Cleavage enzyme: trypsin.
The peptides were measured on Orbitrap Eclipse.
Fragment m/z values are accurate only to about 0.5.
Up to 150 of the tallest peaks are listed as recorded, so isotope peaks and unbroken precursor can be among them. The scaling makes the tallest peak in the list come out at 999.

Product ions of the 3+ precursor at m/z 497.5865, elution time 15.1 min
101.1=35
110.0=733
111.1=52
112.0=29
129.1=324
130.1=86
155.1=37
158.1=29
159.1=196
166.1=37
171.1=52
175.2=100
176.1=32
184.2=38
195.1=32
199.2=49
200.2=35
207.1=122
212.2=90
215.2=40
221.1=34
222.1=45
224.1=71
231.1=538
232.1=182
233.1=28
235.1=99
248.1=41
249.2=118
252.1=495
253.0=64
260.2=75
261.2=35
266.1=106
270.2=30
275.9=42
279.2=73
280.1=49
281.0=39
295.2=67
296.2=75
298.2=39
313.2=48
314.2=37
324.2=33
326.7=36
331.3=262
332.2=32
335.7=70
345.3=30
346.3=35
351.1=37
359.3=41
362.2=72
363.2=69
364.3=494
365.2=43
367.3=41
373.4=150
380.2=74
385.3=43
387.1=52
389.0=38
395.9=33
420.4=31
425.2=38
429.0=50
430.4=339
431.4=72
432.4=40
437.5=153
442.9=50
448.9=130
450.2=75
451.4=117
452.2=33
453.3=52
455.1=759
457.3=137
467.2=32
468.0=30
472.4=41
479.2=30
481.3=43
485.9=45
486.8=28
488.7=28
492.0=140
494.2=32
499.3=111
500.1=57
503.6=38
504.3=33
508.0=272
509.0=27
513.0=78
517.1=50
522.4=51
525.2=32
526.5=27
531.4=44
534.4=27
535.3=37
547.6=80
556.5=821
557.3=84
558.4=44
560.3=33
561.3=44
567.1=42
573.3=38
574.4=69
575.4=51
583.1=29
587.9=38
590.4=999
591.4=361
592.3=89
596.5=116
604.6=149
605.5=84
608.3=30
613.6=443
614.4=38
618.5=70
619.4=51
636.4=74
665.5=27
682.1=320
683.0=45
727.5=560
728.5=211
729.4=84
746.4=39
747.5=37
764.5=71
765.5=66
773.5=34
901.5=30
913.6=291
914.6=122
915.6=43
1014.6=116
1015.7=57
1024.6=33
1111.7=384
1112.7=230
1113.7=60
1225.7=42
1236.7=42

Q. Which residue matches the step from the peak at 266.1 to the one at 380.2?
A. The residue matching the gap of 114.1 is asparagine (N), residue mass 114.0.

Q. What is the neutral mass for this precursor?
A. By the relation M = (m/z − 1.00728) × 3, M is 1489.738 Da.

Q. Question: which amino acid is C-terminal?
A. R, that is, arginine.

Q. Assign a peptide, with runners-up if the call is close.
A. KHNPTWHC[Carbamidomethyl]VVGR (0.99)

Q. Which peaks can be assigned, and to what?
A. 110.0 imm. H, 159.1 imm. W, 175.2 y1, 249.2 b2-NH3, 266.1 b2, 331.3 y3, 364.3 y6++, 380.2 b3, 430.4 y4, 431.4 y4 isotope, 451.4 b7++, 455.1 y11+++, 457.3 y7++, 492.0 precursor-H2O+++, 508.0 y8++, 547.6 y9-H2O++, 556.5 y9++, 560.3 b5-H2O, 590.4 y5, 591.4 y5 isotope, 604.6 y10-H2O++, 613.6 y10++, 682.1 y11++, 727.5 y6, 728.5 y6 isotope, 764.5 b6, 901.5 b7, 913.6 y7, 914.6 y7 isotope, 1014.6 y8, 1015.7 y8 isotope, 1111.7 y9, 1112.7 y9 isotope, 1225.7 y10

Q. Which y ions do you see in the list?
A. y1, y3, y4, y5, y6, y7, y8, y9, y10 and y11.

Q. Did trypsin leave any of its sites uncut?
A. 1, C-terminal to K1.